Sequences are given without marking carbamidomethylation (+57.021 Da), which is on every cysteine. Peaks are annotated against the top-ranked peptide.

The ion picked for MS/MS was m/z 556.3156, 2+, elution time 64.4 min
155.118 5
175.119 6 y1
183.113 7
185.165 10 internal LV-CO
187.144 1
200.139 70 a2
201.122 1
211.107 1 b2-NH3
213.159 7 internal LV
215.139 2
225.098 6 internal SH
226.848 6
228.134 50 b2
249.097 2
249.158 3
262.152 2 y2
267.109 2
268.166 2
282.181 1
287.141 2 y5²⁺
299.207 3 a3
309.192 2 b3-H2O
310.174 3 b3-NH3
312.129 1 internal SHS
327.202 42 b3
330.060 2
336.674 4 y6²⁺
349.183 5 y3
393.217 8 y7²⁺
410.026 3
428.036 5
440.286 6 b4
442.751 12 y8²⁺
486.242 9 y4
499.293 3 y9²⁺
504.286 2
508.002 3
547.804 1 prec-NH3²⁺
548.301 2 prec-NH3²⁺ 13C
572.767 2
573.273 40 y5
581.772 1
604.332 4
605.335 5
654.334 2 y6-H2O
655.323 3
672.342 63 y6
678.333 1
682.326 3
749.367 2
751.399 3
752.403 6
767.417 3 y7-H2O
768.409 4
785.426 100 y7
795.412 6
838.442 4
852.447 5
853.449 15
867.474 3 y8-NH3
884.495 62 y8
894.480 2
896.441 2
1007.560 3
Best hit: NLVIVSHSSR (0.99)
Chemical formula: C47H82N16O15
Theoretical neutral mass: 1110.6146 Da
Bonds covered: 9 of 9
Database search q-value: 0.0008
Species: Escherichia coli
Termini: one end was not made by the enzyme
Stretches of unproven order: none

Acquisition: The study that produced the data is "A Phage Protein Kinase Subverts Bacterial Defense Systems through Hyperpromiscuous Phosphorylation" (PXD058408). Biological source: Escherichia coli. The study asks how the T7 phage kinase (T7K, gene 0.7) counteracts bacterial defences, using phosphoproteomics of E. coli infected with wild-type T7 and kinase mutants, other phages, or carrying defence systems. The design includes uninfected controls, kinase knockout and catalytic-dead T7 mutants, time courses, and three biological replicates per infection state. Recorded for this sample: material: cells. The sample was digested using trypsin. Fragmentation mode: HCD.